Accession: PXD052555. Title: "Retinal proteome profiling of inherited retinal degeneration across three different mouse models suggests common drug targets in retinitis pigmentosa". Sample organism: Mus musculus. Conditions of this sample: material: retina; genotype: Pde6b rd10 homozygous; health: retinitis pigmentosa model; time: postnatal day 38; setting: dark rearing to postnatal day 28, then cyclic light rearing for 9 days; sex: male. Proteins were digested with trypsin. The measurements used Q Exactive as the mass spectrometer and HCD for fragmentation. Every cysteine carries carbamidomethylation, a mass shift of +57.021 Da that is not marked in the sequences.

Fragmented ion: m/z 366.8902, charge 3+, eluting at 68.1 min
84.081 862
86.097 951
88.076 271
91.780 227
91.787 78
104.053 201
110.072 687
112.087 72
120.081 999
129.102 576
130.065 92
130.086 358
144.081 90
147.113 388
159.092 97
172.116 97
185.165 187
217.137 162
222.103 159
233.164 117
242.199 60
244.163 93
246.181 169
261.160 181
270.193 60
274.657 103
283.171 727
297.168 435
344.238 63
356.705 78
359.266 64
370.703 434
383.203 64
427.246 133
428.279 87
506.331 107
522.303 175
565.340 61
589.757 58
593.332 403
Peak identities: y1 +K (147.113), y2 +V (246.181), y3 +L (359.266), y4 +F (506.331), b2 +RL (270.193), b4 +WH (593.332), b4^2+ (297.168), b5^2+ +F (370.703), b6^2+ +L (427.246), y1-H2O (129.102), y1-NH3 (130.086), a2 (242.199), a3 (428.279), a4 (565.340), internal FL-CO (233.164), internal FL (261.160), Imm-K-NH3 (84.081), Imm-L/I (86.097), Imm-H (110.072), Imm-R-NH3 (112.087), Imm-F (120.081), Imm-W (159.092)
First choice: RLWHFLVK, 0.99
Precursor error: -1.0 ppm | Matched intensity: 71% | Protein: DmX-like protein 2 (Dmxl2, Q8BPN8) | Location: 2609-2616 | Organism: Mus musculus